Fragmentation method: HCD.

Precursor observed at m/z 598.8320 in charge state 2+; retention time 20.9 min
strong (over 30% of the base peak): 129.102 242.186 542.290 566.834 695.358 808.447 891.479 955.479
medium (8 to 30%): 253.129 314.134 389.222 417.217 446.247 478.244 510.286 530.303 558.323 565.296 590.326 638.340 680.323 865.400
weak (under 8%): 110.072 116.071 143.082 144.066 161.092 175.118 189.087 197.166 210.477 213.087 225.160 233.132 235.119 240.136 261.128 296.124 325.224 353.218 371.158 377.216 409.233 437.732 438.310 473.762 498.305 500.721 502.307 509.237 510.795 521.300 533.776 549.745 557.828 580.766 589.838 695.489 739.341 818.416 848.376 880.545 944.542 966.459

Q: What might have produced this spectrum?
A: LKM[+15.9949]LGQTRPH
P(correct): 0.99

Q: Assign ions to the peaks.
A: 110.072 = immonium H; 225.160 = b2-NH3; 233.132 = internal M[+15.9949]L-CO; 235.119 = y2-H2O; 242.186 = b2; 253.129 = y2; 261.128 = internal M[+15.9949]L; 325.224 = b3-CH4SO; 389.222 = b3; 409.233 = y3; 438.310 = b4-CH4SO; 446.247 = y8-CH4SO++; 478.244 = y8++; 502.307 = b4; 510.286 = y4; 521.300 = b9++; 533.776 = y9-NH3++; 542.290 = y9++; 566.834 = parent-CH4SO++; 589.838 = parent-H2O++; 590.326 = parent-NH3++; 638.340 = y5; 695.358 = y6; 808.447 = y7; 880.545 = b8-CH4SO; 891.479 = y8-CH4SO; 944.542 = b8; 955.479 = y8

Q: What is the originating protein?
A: Focal adhesion kinase 1 (PTK2, Q05397), residues 1043 to 1052.

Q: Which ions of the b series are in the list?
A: b2, b3, b4, b8 and b9.